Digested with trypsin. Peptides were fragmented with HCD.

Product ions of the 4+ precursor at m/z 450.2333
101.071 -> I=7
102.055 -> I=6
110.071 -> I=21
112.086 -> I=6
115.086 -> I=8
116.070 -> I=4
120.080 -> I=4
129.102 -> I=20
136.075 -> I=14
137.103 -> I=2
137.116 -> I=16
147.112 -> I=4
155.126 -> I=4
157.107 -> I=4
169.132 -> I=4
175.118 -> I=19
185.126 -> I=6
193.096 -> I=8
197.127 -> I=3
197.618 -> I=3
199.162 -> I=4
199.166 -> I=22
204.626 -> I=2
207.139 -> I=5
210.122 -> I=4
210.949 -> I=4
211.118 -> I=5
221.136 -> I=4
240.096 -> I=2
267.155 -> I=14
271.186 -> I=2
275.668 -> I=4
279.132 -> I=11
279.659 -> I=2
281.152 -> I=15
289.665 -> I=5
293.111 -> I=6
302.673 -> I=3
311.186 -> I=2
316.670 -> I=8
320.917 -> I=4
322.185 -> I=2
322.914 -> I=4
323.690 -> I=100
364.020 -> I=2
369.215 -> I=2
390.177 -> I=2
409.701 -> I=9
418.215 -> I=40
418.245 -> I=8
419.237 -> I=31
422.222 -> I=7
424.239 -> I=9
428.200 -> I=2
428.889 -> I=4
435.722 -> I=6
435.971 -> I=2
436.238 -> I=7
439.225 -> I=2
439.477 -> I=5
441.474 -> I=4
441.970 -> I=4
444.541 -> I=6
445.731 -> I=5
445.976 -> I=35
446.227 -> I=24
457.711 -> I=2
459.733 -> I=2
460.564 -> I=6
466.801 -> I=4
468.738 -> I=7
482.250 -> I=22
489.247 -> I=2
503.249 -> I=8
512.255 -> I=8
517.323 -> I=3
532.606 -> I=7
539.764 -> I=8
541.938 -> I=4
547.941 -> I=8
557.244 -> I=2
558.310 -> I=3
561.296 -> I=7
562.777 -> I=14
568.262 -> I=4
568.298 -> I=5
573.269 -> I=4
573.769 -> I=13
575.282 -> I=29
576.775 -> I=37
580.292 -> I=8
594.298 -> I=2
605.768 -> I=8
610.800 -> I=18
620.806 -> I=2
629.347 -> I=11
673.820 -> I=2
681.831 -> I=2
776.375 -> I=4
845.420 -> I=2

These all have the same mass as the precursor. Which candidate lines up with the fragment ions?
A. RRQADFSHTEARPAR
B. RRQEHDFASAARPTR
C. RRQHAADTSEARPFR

RRQHAADTSEARPFR, listed as C. Matched b and y ions by option: 5 for A, 5 for B and 19 for C.

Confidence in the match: 99%
Peaks accounted for: 101.071 (Q immonium), 102.055 (E immonium), 110.071 (H immonium), 112.086 (R-NH3 immonium), 120.080 (F immonium), 157.107 (b2++), 175.118 (y1), 210.122 (y3++), 221.136 (b3++), 279.659 (y4-NH3++), 281.152 (b4-NH3++), 289.665 (b4++), 316.670 (b5-NH3++), 322.185 (y2), 323.690 (y5++), 409.701 (b7-NH3++), 418.215 (b7++), 419.237 (y3), 422.222 (RQH internal), 424.239 (b3-NH3), 445.731 (prec-H2O++++), 445.976 (prec-NH3++++), 446.227 (prec-NH3++++ iso1), 459.733 (b8-H2O++), 460.564 (b12+++), 468.738 (b8++), 482.250 (y8++), 503.249 (b9-H2O++), 512.255 (b9++), 539.764 (y9++), 541.938 (b14+++), 547.941 (y14+++), 558.310 (y4-NH3), 561.296 (b4-NH3), 568.262 (b10-NH3++), 575.282 (y10++), 576.775 (b10++), 610.800 (y11++), 629.347 (y5-NH3), 681.831 (b12-NH3++), 845.420 (y7-NH3)